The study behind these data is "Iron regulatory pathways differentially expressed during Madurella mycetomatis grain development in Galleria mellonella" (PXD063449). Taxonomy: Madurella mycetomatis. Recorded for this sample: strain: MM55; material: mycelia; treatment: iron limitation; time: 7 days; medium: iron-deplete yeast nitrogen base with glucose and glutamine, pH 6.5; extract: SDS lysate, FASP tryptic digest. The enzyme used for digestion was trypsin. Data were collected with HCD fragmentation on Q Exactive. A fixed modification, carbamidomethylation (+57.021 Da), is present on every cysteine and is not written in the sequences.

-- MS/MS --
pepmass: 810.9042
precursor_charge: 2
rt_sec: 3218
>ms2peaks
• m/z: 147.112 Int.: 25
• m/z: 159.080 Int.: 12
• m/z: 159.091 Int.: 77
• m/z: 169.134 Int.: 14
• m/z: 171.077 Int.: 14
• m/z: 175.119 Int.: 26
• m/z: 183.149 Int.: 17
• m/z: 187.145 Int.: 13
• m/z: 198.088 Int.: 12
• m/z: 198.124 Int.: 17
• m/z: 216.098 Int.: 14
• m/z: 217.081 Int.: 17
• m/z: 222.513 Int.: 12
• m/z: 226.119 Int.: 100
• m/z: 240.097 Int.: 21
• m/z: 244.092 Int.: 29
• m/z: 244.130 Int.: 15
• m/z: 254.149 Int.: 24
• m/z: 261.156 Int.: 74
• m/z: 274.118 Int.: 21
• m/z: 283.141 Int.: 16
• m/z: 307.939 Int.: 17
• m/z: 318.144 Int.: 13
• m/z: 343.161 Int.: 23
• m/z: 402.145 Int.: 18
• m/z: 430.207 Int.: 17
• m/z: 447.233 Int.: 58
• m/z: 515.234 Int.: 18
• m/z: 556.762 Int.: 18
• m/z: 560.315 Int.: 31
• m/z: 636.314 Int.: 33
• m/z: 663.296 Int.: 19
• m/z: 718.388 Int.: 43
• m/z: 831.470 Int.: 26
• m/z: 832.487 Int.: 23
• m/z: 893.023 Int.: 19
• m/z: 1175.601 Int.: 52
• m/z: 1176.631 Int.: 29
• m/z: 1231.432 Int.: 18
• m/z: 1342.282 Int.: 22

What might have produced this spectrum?
YGPQSEQLASLWNK
Match probability: 99%

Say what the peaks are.
147.112 is y1, 261.156 is y2, 447.233 is y3, 560.315 is y4, 718.388 is y6, 831.470 is y7, 1175.601 is y10, 318.144 is b3, 244.130 is y2-NH3, 430.207 is y3-NH3, 198.088 is internal QS-H2O, 198.124 is internal PQ-CO, 216.098 is internal QS, 217.081 is internal SE, 226.119 is internal PQ, 283.141 is internal GPQ, 159.091 is Imm-W

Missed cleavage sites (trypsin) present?
None were missed.

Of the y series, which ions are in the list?
y1, y2, y3, y4, y6, y7 and y10.